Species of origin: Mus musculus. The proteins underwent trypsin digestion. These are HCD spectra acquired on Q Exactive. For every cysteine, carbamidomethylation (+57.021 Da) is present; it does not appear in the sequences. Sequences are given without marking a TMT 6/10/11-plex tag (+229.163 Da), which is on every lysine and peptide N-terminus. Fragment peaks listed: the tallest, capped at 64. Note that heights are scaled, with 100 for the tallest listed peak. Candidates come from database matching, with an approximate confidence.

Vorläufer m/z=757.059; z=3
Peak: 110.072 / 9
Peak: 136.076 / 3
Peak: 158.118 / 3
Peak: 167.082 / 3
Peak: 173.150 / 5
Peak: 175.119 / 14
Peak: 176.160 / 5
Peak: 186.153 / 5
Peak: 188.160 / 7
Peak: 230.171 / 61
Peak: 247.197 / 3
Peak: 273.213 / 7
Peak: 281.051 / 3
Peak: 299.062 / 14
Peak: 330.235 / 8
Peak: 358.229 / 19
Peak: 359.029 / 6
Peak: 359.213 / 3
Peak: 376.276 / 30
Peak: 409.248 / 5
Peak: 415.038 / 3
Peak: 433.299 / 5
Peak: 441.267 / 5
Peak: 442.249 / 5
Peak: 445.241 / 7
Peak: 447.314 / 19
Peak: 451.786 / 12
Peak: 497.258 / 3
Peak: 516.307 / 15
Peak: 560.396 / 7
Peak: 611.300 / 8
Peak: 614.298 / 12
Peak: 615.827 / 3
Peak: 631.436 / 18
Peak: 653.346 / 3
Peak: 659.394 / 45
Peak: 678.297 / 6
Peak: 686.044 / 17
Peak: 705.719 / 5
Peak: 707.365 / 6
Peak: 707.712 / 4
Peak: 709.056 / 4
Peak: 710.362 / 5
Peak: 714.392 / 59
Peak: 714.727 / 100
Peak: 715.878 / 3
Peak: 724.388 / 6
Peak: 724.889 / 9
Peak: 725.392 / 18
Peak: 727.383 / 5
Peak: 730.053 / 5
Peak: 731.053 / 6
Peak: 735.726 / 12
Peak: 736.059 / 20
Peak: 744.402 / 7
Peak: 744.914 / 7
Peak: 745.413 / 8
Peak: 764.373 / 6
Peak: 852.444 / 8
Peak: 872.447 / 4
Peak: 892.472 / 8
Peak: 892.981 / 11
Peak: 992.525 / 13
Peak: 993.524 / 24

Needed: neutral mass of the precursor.
Take the m/z, subtract 1.00728, multiply what remains by 3, and you get 2268.155 Da.

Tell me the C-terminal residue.
Lysine, symbol K.

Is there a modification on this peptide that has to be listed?
Yes. To be listed: oxidation on M2 and oxidation on M3.

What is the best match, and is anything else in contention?
QM(ox)M(ox)ELSQEERDALAK [0.99]

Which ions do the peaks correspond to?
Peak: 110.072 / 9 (unknown)
Peak: 136.076 / 3 (unknown)
Peak: 158.118 / 3 (unknown)
Peak: 167.082 / 3 (unknown)
Peak: 173.150 / 5 (unknown)
Peak: 175.119 / 14 (unknown)
Peak: 176.160 / 5 (unknown)
Peak: 186.153 / 5 (unknown)
Peak: 188.160 / 7 (unknown)
Peak: 230.171 / 61 (tag ion)
Peak: 247.197 / 3 (unknown)
Peak: 273.213 / 7 (unknown)
Peak: 281.051 / 3 (unknown)
Peak: 299.062 / 14 (unknown)
Peak: 330.235 / 8 (a1)
Peak: 358.229 / 19 (b1)
Peak: 359.029 / 6 (unknown)
Peak: 359.213 / 3 (unknown)
Peak: 376.276 / 30 (y1)
Peak: 409.248 / 5 (unknown)
Peak: 415.038 / 3 (unknown)
Peak: 433.299 / 5 (unknown)
Peak: 441.267 / 5 (b2-64)
Peak: 442.249 / 5 (unknown)
Peak: 445.241 / 7 (unknown)
Peak: 447.314 / 19 (y2)
Peak: 451.786 / 12 (y6^2+)
Peak: 497.258 / 3 (unknown)
Peak: 516.307 / 15 (y7^2+)
Peak: 560.396 / 7 (y3)
Peak: 611.300 / 8 (unknown)
Peak: 614.298 / 12 (unknown)
Peak: 615.827 / 3 (unknown)
Peak: 631.436 / 18 (y4)
Peak: 653.346 / 3 (unknown)
Peak: 659.394 / 45 (unknown)
Peak: 678.297 / 6 (unknown)
Peak: 686.044 / 17 (unknown)
Peak: 705.719 / 5 (unknown)
Peak: 707.365 / 6 (unknown)
Peak: 707.712 / 4 (unknown)
Peak: 709.056 / 4 (unknown)
Peak: 710.362 / 5 (unknown)
Peak: 714.392 / 59 (unknown)
Peak: 714.727 / 100 (unknown)
Peak: 715.878 / 3 (unknown)
Peak: 724.388 / 6 (unknown)
Peak: 724.889 / 9 (unknown)
Peak: 725.392 / 18 (unknown)
Peak: 727.383 / 5 (unknown)
Peak: 730.053 / 5 (unknown)
Peak: 731.053 / 6 (unknown)
Peak: 735.726 / 12 (p-64^3+)
Peak: 736.059 / 20 (p-64^3+ M+1)
Peak: 744.402 / 7 (unknown)
Peak: 744.914 / 7 (y11^2+)
Peak: 745.413 / 8 (y11^2+ M+1)
Peak: 764.373 / 6 (unknown)
Peak: 852.444 / 8 (unknown)
Peak: 872.447 / 4 (unknown)
Peak: 892.472 / 8 (unknown)
Peak: 892.981 / 11 (unknown)
Peak: 992.525 / 13 (unknown)
Peak: 993.524 / 24 (unknown)

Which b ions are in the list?
b1.

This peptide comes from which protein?
F-box only protein 40 (Fbxo40, P62932), residues 192 to 206.

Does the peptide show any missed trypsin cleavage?
1 left uncut: after R10.